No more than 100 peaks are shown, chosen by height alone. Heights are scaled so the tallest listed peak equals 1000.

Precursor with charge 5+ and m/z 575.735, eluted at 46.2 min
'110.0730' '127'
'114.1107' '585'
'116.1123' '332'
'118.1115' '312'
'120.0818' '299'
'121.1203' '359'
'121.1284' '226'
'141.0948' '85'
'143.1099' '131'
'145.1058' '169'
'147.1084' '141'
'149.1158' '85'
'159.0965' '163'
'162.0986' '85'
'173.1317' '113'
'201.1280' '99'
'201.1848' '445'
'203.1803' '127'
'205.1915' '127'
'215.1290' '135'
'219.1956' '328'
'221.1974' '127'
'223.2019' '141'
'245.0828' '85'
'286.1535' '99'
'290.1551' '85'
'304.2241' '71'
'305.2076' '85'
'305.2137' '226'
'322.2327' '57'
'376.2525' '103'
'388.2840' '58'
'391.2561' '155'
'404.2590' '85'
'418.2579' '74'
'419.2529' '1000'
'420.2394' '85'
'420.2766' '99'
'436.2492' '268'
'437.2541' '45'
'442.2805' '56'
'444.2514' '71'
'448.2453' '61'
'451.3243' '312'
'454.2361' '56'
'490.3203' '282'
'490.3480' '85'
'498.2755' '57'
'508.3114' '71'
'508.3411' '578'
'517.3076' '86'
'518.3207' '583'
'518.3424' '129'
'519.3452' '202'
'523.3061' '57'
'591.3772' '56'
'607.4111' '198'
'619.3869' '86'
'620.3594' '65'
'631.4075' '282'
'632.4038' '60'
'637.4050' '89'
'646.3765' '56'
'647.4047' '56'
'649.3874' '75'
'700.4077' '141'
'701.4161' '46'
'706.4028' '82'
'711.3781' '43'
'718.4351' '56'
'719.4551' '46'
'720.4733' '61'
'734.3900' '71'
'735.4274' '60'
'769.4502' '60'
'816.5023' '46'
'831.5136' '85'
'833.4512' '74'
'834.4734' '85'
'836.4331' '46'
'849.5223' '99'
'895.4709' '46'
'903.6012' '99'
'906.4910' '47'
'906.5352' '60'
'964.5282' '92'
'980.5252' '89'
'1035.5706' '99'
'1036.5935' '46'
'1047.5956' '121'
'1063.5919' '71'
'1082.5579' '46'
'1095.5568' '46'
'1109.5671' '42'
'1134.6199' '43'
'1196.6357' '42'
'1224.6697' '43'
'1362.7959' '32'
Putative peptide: [iTRAQ8plex]-NVLSLTDK[iTRAQ8plex]GEVFNELVGK[iTRAQ8plex]
Conf.: confident
Alternative assignments: none
Mods: an iTRAQ 8-plex tag on the N-terminus, an iTRAQ 8-plex tag on K8 and an iTRAQ 8-plex tag on K18
Intensity explained: 42%
Cleavages seen: 11 of 17
From protein: Integrin beta-1 (ITGB1, P53713)
Residues: 221-238
Residues whose order the peaks leave open: T6-D7, K8-N13
Peak assignments: y1 +K[iTRAQ8plex] (451.3243), y2 +G (508.3411), y3 +V (607.4111), y4 +L (720.4733), y5 +E (849.5223), b1 +[iTRAQ8plex]-N (419.2529), b2 +V (518.3207), b3 +L (631.4075), b4 +S (718.4351), b5 +L (831.5136), b7 +TD (1047.5956), b15++ (1134.6199), a1 (391.2561), a2 (490.3203), internal-TDK[iTRAQ8plex]G (706.4028), internal-DK[iTRAQ8plex]GE (734.3900), tag reporter (114.1107), tag reporter (116.1123), tag reporter (118.1115), tag reporter (121.1203)

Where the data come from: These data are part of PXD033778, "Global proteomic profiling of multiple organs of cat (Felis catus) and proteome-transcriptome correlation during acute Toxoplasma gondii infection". The biological source of the sample is Felis catus. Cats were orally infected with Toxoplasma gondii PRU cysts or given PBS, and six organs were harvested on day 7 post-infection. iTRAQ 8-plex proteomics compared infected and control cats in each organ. Sample conditions: time: 7 days post-infection. The protease used was trypsin. Measurements were performed with TripleTOF 5600 as the instrument.